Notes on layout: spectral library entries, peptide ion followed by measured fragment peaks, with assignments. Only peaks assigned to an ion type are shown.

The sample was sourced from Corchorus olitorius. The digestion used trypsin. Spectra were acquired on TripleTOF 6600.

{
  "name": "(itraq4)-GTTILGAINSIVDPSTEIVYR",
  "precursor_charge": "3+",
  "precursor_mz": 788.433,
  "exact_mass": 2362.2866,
  "ions": [[1291.672,11,"y11"],[1178.604,11,"y10"],[1079.516,32,"y9"],[985.588,11,"b9"],[964.502,100,"y8"],[947.447,11,"y8-17"],[871.552,11,"b8"],[759.456,5,"b7 M+1"],[758.444,63,"b7"],[687.406,49,"b6"],[630.406,16,"b5"],[517.305,54,"b4"],[420.216,16,"y3-17"],[415.171,21,"int(PSTE)"],[404.216,21,"b3"]]
}
Estimated confidence: very strong

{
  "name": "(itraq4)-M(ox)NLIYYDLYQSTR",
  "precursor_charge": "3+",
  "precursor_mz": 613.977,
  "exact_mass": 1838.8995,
  "ions": [[1073.510,6,"b7"],[1045.483,9,"y8"],[882.429,34,"y7"],[795.420,12,"b5"],[767.401,34,"y6"],[654.318,31,"y5"],[632.356,53,"b4"],[604.353,9,"a4"],[568.362,16,"b4-64"],[519.272,53,"b3"],[491.265,20,"y4"],[455.271,12,"b3-64"],[406.196,25,"b2"],[363.207,22,"y3"],[327.131,9,"int(YY)"],[292.148,9,"b1"],[277.153,9,"int(IY)"],[175.117,12,"y1"],[136.075,100,"imm. Y"]]
}
Estimated confidence: very strong

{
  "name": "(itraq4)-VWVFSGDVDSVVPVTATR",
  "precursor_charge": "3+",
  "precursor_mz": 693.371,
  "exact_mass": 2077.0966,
  "ions": [[1218.591,24,"b10-18"],[1045.577,5,"y10 M+1"],[1044.561,17,"y10"],[935.480,96,"b7"],[842.496,30,"y8"],[745.416,7,"b5-18"],[743.432,32,"y7"],[676.408,30,"b4"],[644.364,100,"y6"],[529.326,44,"b3"],[430.258,42,"b2"],[407.155,24,"int(FSGD)"],[244.178,18,"b1"],[216.183,24,"a1"],[145.107,36,"tag ion"],[120.082,24,"imm. F"]]
}
Estimated confidence: very strong

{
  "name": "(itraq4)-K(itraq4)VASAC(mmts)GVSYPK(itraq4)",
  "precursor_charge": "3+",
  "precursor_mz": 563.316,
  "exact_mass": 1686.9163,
  "ions": [[951.503,2,"b7"],[745.477,1,"b5"],[674.453,1,"b4"],[656.417,2,"b4-18"],[388.268,100,"y2"],[373.252,2,"b5^2+"],[294.208,1,"b3^2+"],[291.214,9,"y1"],[145.107,2,"tag ion"]]
}
Estimated confidence: very strong

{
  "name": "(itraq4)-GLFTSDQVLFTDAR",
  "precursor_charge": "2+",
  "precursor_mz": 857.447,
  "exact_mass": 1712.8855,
  "ions": [[1512.766,33,"y13"],[1252.630,56,"b10"],[1151.598,67,"y10"],[949.492,67,"y8"],[722.377,22,"y6"],[545.337,22,"b4-18"],[434.277,67,"a3"],[430.191,33,"int(SDQV)"],[343.172,33,"y3-18"],[315.222,78,"b2"],[246.151,100,"y2"],[174.135,33,"a1"],[120.079,33,"imm. F"]]
}
Estimated confidence: very strong